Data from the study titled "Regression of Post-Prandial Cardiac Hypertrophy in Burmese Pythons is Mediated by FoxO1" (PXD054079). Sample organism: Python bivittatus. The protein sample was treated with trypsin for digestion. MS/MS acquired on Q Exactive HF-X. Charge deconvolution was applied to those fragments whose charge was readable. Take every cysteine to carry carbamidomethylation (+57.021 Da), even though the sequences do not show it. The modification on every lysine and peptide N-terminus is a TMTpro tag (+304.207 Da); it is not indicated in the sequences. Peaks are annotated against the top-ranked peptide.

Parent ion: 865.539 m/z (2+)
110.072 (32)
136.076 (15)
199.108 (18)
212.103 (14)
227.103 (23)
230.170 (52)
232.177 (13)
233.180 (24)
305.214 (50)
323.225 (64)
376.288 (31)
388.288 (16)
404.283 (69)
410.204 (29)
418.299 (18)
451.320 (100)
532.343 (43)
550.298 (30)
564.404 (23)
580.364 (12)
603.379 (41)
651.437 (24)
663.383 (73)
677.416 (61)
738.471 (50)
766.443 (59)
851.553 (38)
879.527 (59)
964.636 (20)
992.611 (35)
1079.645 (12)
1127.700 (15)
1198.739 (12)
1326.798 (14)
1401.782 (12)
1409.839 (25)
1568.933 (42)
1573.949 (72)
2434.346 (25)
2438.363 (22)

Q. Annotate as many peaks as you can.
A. 451.320 [y1], 564.404 [y2], 651.437 [y3], 738.471 [y4], 851.553 [y5], 964.636 [y6], 1127.700 [y7], 1198.739 [y8], 1326.798 [y9], 404.283 [b1], 532.343 [b2], 603.379 [b3], 766.443 [b4], 879.527 [b5], 992.611 [b6], 1079.645 [b7], 376.288 [a1], 136.076 [imm. Y], 305.214 [cleaved tag]

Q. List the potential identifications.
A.
* VQAYIISSLK 0.99

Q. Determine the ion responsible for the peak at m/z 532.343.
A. Ion b2 is the peak at m/z 532.343: the first 2 residues (VQ), charge 1+.

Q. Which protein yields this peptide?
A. EH domain-containing protein 3-like (LOC103065089, A0A9F2R0L5), residues 291 to 300.

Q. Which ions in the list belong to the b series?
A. b1, b2, b3, b4, b5, b6 and b7.

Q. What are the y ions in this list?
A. y1, y2, y3, y4, y5, y6, y7, y8 and y9.